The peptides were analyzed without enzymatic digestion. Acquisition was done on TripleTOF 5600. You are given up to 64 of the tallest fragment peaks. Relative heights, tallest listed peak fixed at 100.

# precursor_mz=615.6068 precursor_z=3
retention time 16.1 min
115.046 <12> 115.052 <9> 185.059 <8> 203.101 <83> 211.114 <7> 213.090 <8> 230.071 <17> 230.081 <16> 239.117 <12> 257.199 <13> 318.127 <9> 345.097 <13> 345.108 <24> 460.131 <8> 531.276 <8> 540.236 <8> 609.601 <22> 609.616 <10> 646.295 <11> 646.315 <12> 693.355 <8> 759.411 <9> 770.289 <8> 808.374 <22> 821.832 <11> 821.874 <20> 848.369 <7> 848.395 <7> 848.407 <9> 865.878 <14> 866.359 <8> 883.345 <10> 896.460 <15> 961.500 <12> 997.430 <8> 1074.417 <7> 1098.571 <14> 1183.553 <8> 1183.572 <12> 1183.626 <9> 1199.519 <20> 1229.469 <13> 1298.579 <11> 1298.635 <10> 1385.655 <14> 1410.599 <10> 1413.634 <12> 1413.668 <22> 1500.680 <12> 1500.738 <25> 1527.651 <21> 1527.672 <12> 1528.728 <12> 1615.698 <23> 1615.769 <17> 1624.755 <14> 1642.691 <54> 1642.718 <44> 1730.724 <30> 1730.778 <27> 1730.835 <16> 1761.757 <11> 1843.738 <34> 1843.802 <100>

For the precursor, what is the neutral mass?
From (m/z − 1.00728) × 3 we get 1843.799 Da.

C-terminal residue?
It is serine (S).

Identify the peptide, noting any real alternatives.
GGDDDWTHLSSKEVDPS, high

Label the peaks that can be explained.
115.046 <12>[unknown] 115.052 <9>[b(2)] 185.059 <8>[unknown] 203.101 <83>[y(2)] 211.114 <7>[unknown] 213.090 <8>[unknown] 230.071 <17>[unknown] 230.081 <16>[b(3)] 239.117 <12>[unknown] 257.199 <13>[unknown] 318.127 <9>[y(3)] 345.097 <13>[unknown] 345.108 <24>[b(4)] 460.131 <8>[b(5)] 531.276 <8>[unknown] 540.236 <8>[unknown] 609.601 <22>[parent-H2O^3] 609.616 <10>[unknown] 646.295 <11>[unknown] 646.315 <12>[unknown] 693.355 <8>[y(12)^2] 759.411 <9>[unknown] 770.289 <8>[unknown] 808.374 <22>[y(14)^2] 821.832 <11>[b(15)^2] 821.874 <20>[unknown] 848.369 <7>[unknown] 848.395 <7>[y(8)] 848.407 <9>[unknown] 865.878 <14>[y(15)^2] 866.359 <8>[unknown] 883.345 <10>[unknown] 896.460 <15>[unknown] 961.500 <12>[y(9)] 997.430 <8>[b(9)] 1074.417 <7>[unknown] 1098.571 <14>[y(10)] 1183.553 <8>[unknown] 1183.572 <12>[unknown] 1183.626 <9>[unknown] 1199.519 <20>[unknown] 1229.469 <13>[unknown] 1298.579 <11>[unknown] 1298.635 <10>[unknown] 1385.655 <14>[y(12)] 1410.599 <10>[b(13)-H2O] 1413.634 <12>[unknown] 1413.668 <22>[unknown] 1500.680 <12>[y(13)] 1500.738 <25>[unknown] 1527.651 <21>[unknown] 1527.672 <12>[b(14)] 1528.728 <12>[unknown] 1615.698 <23>[y(14)] 1615.769 <17>[unknown] 1624.755 <14>[unknown] 1642.691 <54>[b(15)] 1642.718 <44>[unknown] 1730.724 <30>[y(15)] 1730.778 <27>[unknown] 1730.835 <16>[unknown] 1761.757 <11>[unknown] 1843.738 <34>[unknown] 1843.802 <100>[unknown]

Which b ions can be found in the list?
b2, b3, b4, b5, b9, b14 and b15.

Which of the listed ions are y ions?
y2, y3, y8, y9, y10, y12, y13, y14 and y15.